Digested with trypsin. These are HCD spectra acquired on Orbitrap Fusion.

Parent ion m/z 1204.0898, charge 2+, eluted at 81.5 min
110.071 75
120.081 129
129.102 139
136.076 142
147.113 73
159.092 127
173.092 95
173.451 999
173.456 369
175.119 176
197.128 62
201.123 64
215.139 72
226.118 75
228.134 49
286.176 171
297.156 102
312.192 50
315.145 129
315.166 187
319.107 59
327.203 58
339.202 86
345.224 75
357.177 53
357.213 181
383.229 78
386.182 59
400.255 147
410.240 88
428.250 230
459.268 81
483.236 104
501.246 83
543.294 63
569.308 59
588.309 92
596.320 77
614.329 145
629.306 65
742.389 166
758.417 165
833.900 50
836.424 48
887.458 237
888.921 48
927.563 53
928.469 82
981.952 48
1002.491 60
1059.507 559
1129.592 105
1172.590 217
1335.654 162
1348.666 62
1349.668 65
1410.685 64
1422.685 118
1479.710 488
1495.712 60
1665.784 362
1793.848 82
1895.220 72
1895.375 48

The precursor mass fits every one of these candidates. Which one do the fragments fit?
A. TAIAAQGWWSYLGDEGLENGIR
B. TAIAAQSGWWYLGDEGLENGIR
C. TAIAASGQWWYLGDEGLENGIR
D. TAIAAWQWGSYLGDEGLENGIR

D - TAIAAWQWGSYLGDEGLENGIR.

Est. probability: 99%
Peak labels: immonium Y at 136.08, immonium W at 159.09, b2 at 173.09, y1 at 175.12, b3 at 286.18, internal WQ at 315.15, internal AIAA at 327.20, b4-H2O at 339.20, y3 at 345.22, internal LEN at 357.18, b4 at 357.21, internal AWQ at 386.18, a5 at 400.26, b5-H2O at 410.24, b5 at 428.25, y4 at 459.27, y5 at 588.31, b6-H2O at 596.32, b6 at 614.33, b7 at 742.39, y7 at 758.42, y8 at 887.46, y16-NH3 2+ at 888.92, b8 at 928.47, y17-NH3 2+ at 981.95, y9 at 1002.49, y10 at 1059.51, y11 at 1172.59, y12 at 1335.65, b12 at 1348.67, b12 iso1 at 1349.67, y13 at 1422.69, y14 at 1479.71, y15 at 1665.78, y16 at 1793.85